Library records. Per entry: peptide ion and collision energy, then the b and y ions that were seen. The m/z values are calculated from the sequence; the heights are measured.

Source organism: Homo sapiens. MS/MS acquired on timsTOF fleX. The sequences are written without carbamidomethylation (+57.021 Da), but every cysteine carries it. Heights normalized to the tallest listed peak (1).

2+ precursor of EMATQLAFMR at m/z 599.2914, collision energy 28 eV
332.127: 0.409 <b3+>
453.228: 0.400 <y3+>
524.265: 1.000 <y4+>
637.349: 0.864 <y5+>
745.355: 0.473 <b7+>
765.408: 0.309 <y6+>
866.455: 0.827 <y7+>
937.492: 0.236 <y8+>

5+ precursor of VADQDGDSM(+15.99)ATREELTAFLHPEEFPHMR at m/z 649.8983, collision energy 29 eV
286.140: 0.716 <b3+>
306.159: 0.232 <y2+>
414.198: 0.547 <b4+>
443.218: 0.400 <y3+>
521.742: 0.568 <y8++>
529.225: 0.516 <b5+>
540.271: 0.916 <y4+>
687.340: 0.242 <y5+>
720.348: 0.463 <y11++>
806.390: 0.221 <y13++>
816.382: 0.474 <y6+>
862.932: 0.653 <y14++>
868.376: 0.463 <b16++>
945.425: 1.000 <y7+>
1042.477: 0.389 <y8+>
1102.500: 0.284 <b20++>
1179.536: 0.263 <y9+>

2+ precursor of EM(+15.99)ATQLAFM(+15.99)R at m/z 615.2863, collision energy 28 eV
469.223: 0.247 <y3+>
540.260: 1.000 <y4+>
653.344: 0.405 <y5+>
761.350: 0.843 <b7+>
781.403: 0.405 <y6+>
882.450: 0.270 <y7+>
953.487: 0.753 <y8+>

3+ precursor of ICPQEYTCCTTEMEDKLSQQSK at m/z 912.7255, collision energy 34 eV
274.122: 0.954 <b2+>
577.294: 0.846 <y5+>
628.276: 0.877 <b5+>
690.378: 0.892 <y6+>
791.339: 0.646 <b6+>
842.879: 0.877 <y14++>
1119.472: 1.000 <y18++>
1232.027: 0.846 <y20++>

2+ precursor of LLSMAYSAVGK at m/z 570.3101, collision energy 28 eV
303.203: 0.568 <y3+>
374.240: 0.691 <y4+>
461.272: 1.000 <y5+>
516.285: 0.358 <b5+>
624.335: 0.827 <y6+>
695.372: 0.580 <y7+>
766.380: 0.123 <b7+>
826.413: 0.531 <y8+>
913.445: 0.839 <y9+>
1026.529: 0.580 <y10+>